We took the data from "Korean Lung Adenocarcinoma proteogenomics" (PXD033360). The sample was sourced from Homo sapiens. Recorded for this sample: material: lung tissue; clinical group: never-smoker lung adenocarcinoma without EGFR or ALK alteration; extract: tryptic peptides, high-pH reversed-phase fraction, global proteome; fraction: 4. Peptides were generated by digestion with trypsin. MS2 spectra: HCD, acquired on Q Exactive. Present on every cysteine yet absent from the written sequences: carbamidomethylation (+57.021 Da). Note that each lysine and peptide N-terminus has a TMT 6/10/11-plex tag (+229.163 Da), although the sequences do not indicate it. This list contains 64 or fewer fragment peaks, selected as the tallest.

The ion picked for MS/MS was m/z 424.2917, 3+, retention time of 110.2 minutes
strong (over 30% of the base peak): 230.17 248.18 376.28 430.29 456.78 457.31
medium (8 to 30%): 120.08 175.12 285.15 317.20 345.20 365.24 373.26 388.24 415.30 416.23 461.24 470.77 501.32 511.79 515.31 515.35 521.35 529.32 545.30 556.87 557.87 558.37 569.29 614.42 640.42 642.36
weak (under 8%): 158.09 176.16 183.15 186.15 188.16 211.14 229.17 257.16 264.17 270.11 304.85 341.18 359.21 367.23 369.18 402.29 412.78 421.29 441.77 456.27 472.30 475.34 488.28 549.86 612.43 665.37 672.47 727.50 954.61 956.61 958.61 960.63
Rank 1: SLPLVRK (prob. 0.98)
Modifications: only the fixed ones
Calculated monoisotopic mass: 1269.8538 Da
Error: -0.4 ppm
Share of listed intensity explained: 32%
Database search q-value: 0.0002
Measured neutral mass: 1269.853 Da
Assignments:
mz,ion
376.28,y1
421.29,y5²⁺
317.20,b1
430.29,b2
640.42,b4
515.35,y2-NH3
614.42,y3-NH3
727.50,y4-NH3
412.78,y5-NH3²⁺
402.29,a2
612.43,a4
230.17,cleaved tag